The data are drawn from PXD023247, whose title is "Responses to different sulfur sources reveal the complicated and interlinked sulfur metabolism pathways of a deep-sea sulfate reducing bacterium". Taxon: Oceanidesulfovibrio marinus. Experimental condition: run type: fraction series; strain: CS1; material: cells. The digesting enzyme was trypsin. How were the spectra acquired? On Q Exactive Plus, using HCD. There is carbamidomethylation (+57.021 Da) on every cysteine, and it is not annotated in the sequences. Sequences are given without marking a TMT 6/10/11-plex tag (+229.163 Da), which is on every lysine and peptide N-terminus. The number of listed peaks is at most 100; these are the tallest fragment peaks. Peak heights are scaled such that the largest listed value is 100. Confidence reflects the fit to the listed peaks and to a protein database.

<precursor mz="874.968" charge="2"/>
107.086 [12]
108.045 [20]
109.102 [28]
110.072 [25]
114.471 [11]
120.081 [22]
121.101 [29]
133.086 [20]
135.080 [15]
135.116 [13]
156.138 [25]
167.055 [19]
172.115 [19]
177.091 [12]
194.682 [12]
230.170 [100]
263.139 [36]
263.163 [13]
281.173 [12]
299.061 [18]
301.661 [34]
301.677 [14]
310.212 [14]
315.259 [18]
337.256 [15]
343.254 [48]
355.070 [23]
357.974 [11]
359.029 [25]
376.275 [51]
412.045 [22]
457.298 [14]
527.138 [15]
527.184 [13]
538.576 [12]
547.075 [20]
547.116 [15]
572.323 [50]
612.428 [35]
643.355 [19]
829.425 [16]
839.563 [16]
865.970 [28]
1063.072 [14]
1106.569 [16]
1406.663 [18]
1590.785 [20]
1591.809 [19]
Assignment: INDAGEFSFYK
Match confidence: very strong, 99%
PTMs: only the fixed ones
Elemental formula: C76[13C]8H123N15[15N]2O23
Backbone bonds with an ion: 6 of 10
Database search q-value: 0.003
Protein: ABC transporter substrate-binding protein (DQK91_13695, A0A6P1ZF97)
Organism: Oceanidesulfovibrio marinus
Peaks accounted for:
imm(F): 120.081
whole tag: 230.170
a(1): 315.259
b(1): 343.254
y(1): 376.275
b(2): 457.298
b(3): 572.323
b(4): 643.355
b(6): 829.425
y(7): 1106.569